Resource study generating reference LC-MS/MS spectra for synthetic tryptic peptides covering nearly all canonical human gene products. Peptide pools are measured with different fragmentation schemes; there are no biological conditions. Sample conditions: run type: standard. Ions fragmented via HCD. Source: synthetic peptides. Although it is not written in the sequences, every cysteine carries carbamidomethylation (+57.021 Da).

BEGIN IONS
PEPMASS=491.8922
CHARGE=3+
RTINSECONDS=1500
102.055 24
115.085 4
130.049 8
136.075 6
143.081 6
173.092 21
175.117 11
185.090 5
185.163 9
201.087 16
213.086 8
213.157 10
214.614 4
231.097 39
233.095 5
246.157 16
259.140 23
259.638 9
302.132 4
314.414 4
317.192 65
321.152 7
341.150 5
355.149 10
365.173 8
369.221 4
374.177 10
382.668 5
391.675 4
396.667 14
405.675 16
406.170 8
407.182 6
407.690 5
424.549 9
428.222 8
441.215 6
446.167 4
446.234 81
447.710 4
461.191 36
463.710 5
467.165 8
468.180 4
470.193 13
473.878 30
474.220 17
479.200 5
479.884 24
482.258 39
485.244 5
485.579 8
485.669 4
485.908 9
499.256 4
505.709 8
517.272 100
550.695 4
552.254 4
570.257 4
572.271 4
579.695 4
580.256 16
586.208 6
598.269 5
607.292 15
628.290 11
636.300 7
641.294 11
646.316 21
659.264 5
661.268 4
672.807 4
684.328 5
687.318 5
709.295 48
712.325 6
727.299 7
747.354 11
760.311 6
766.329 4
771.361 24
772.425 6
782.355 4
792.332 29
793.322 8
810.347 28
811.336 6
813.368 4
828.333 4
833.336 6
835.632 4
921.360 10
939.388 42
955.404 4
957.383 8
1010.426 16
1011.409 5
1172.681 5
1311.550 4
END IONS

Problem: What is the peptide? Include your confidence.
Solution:
* EMSHLETEAEAAR, 99%

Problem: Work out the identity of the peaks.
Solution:
- 517.272: y5
- 446.234: y4
- 317.192: y3
- 709.295: b6-H2O
- 939.388: b8-H2O
- 231.097: ET internal
- 810.347: b7-H2O
- 102.055: a1
- 259.140: y5(2+)
- 173.092: EA-CO internal
- 646.316: y6
- 201.087: EA internal
- 580.256: b5-H2O
- 1010.426: b9-H2O
- 246.157: y2
- 405.675: b7-H2O(2+)
- 607.292: y11(2+)
- 470.193: b8-H2O(2+)
- 747.354: y7
- 175.117: y1
- 355.149: b6-H2O(2+)
- 365.173: y7-H2O(2+)
- 467.165: b4-H2O
- 957.383: b8
- 505.709: b9-H2O(2+)
- 428.222: y4-H2O
- 213.086: ET-H2O internal
- 727.299: b6
- 143.081: AA internal
- 598.269: b5
- 479.200: b8(2+)
- 233.095: a2
- 672.807: y12(2+)
- 214.614: y4-H2O(2+)
- 499.256: y5-H2O
- 115.085: AA-CO internal
- 302.132: TEA internal

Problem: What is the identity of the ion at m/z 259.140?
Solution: Identity of m/z 259.140: y5(2+) - the last 5 residues (AEAAR), charge 2+.

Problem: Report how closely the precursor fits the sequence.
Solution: Compared with the calculated m/z (491.8928), the error amounts to -1.2 ppm.

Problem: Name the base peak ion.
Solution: The peak at m/z 517.272 belongs to y5, i.e. the last 5 residues (AEAAR), charge 1+.